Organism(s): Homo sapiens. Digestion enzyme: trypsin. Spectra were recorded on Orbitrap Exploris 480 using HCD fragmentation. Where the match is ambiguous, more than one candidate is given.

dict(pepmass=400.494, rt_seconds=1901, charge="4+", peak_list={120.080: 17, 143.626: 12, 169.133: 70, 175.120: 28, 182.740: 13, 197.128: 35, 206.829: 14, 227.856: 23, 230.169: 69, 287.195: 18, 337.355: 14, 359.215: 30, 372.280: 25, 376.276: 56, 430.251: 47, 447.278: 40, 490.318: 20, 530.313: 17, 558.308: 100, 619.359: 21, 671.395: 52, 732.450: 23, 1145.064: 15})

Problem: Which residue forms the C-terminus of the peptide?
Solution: The residue is lysine (K).

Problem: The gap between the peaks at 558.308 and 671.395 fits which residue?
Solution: The spacing of 113.087 matches leucine or isoleucine (L/I), whose residue mass is 113.084.

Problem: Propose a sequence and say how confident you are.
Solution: (tmt)-EAQLPVIENK(tmt) - 0.99

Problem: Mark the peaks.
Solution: 558.308 -> b3, 169.133 -> internal-PV-CO, 230.169 -> cleaved tag, 376.276 -> y1, 671.395 -> b4, 430.251 -> b2, 197.128 -> internal-PV, 359.215 -> b1, 732.450 -> y4, 619.359 -> y3, 490.318 -> y2, 530.313 -> a3

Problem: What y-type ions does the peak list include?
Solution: y1, y2, y3 and y4.

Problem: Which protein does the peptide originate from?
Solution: Plasminogen (PLG, P00747), residues 718 to 727.

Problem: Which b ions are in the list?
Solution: b1, b2, b3 and b4.

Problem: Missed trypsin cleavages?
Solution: The peptide contains none.